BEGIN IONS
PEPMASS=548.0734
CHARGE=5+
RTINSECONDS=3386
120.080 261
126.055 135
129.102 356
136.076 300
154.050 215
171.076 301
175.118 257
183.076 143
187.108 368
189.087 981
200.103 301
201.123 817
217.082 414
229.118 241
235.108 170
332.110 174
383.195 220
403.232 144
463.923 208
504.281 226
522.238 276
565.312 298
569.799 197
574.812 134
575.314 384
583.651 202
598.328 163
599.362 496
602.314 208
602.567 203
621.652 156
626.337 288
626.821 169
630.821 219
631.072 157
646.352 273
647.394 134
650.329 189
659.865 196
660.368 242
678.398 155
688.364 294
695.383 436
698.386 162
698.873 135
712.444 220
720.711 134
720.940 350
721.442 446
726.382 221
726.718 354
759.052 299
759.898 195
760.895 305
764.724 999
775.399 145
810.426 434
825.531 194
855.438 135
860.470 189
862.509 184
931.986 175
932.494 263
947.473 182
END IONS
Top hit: SEDLDNSIDKTEAGIKELQKSMER
Confidence: 99%
Mods: none
Mass error: +0.8 ppm
Intensity explained: 38%
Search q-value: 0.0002
Protein match: Structural maintenance of chromosomes protein 3 (SMC3, Q9UQE7)
Protein positions: 880-903
Precursor neutral mass: 2735.331 Da
Residues the ladder does not order: S1-E2, S7-I8, D9-K10, G14-I15, K16-Q19, S21-E23
Annotation: 175.118 is y1 | 522.238 is y4 | 650.329 is y5 | 574.812 is y9^2 | 659.865 is y11^2 | 695.383 is y12^2 | 463.923 is y12^3 | 759.898 is y13^2 | 810.426 is y14^2 | 931.986 is y16^2 | 621.652 is y16^3 | 688.364 is y18^3 | 726.382 is y19^3 | 764.724 is y20^3 | 217.082 is b2 | 332.110 is b3 | 189.087 is a2 | 660.368 is y11^2 13C | 726.718 is y19^3 13C | 932.494 is y16^2 13C

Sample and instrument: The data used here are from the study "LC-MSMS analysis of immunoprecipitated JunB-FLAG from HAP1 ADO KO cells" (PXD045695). Material from Homo sapiens was analysed. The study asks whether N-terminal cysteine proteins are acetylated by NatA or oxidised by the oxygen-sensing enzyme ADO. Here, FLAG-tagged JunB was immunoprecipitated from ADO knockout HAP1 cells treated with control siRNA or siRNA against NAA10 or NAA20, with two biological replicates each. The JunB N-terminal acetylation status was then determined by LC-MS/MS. Cleavage enzyme: trypsin. The measurements used Orbitrap Eclipse as the mass spectrometer and HCD for fragmentation.